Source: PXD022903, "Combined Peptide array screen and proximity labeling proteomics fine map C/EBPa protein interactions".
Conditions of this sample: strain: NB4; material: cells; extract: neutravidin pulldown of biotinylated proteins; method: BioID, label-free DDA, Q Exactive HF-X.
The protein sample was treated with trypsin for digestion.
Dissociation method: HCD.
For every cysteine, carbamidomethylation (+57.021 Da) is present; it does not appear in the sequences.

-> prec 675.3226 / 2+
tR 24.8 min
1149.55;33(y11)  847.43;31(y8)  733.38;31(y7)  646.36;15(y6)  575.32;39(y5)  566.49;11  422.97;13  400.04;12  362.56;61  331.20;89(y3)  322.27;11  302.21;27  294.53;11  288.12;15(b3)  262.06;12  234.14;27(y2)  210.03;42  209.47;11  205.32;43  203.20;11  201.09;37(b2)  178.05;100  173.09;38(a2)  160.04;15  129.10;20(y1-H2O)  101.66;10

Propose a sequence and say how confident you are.
1) AESSQNSAPFPSK (99%)

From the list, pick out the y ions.
y2, y3, y5, y6, y7, y8 and y11.

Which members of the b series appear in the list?
b2 and b3.